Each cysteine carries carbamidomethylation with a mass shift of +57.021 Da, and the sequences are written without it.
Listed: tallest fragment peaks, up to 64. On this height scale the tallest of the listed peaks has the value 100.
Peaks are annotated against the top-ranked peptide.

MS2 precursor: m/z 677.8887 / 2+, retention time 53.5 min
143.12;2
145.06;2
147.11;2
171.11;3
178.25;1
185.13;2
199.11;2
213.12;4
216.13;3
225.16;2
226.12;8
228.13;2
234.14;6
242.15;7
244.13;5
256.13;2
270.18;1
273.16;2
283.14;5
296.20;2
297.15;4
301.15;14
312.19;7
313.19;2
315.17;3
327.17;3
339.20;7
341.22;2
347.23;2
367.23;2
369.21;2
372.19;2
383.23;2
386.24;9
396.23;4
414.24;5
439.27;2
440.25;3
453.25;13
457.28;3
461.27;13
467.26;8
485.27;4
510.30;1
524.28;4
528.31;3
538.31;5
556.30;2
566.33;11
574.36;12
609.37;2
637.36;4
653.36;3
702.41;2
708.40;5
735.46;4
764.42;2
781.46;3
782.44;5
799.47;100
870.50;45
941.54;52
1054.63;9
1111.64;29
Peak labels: 147.11 (y1+ +K) | 234.14 (y2+ +S) | 347.23 (y3+ +I) | 461.27 (y4+ +N) | 574.36 (y5+ +I) | 702.41 (y6+ +Q) | 799.47 (y7+ +P) | 870.50 (y8+ +A) | 941.54 (y9+ +A) | 1054.63 (y10+ +L) | 1111.64 (y11+ +G) | 145.06 (b2+ +SG) | 244.13 (b3+ +V) | 301.15 (b4+ +G) | 414.24 (b5+ +L) | 485.27 (b6+ +A) | 653.36 (b8+ +AP) | 781.46 (y7-H2O+) | 782.44 (y7-NH3+) | 226.12 (b3-H2O+) | 283.14 (b4-H2O+) | 396.23 (b5-H2O+) | 467.26 (b6-H2O+) | 216.13 (a3+) | 273.16 (a4+) | 386.24 (a5+) | 457.28 (a6+) | 143.12 (int GL-CO) | 171.11 (int GL) | 185.13 (int LA) | 228.13 (int IN) | 242.15 (int QI) | 270.18 (int VGL) | 297.15 (int APQ) | 313.19 (int GLAA) | 315.17 (int NIS) | 339.20 (int PQI) | 341.22 (int INI) | 453.25 (int PQIN) | 566.33 (int PQINI)
Peptide candidates: {"SGVGLAAPQINISK": "confident"}
Mods: none
Chemical formula: C59H103N17O19
Calculated monoisotopic mass: 1353.7616 Da
Share of listed intensity explained: 85%
Precursor neutral mass: 1353.763 Da

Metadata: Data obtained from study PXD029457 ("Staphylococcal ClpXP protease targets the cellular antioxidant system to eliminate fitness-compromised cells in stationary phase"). Organism(s): Staphylococcus aureus. The protease here was trypsin. Instrument of acquisition: Orbitrap Fusion Lumos.